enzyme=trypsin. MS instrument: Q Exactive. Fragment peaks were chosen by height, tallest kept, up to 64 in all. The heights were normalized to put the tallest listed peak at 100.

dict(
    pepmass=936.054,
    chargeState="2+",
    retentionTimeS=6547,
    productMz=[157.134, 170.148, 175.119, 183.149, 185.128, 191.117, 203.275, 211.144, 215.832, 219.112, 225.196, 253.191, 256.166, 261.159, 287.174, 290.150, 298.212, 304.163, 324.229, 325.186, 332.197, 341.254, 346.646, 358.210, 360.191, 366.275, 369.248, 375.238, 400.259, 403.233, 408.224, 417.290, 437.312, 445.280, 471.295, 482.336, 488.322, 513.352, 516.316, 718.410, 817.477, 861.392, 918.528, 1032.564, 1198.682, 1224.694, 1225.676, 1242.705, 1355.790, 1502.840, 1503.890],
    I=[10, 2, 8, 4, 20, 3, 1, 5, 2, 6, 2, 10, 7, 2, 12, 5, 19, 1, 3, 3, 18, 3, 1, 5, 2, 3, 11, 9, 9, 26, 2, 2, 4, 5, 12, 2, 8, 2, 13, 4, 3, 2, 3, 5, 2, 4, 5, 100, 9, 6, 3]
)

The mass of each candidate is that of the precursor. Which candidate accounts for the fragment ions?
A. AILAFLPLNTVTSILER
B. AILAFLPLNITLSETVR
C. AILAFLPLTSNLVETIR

AILAFLPLNTVTSILER, choice A.

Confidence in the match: 0.99
Fragment matches: y11 at 1242.71 | b2 at 185.13 | b3 at 298.21 | int LAF at 332.20 | b5 at 516.32 | int FLPL at 471.30 | b4 at 369.25 | a2 at 157.13 | y12 at 1355.79 | a5 at 488.32 | y1 at 175.12 | int AF at 219.11 | y13 at 1502.84 | int FLP at 358.21 | int ILAF at 445.28 | y9 at 1032.56 | y11-NH3 at 1225.68 | int LP at 211.14 | y6 at 718.41 | y11-H2O at 1224.69 | int LP-CO at 183.15 | int AF-CO at 191.12 | int PLN at 325.19 | y8 at 918.53 | int LPL at 324.23 | y7 at 817.48 | a4 at 341.25 | int FL at 261.16 | y2 at 304.16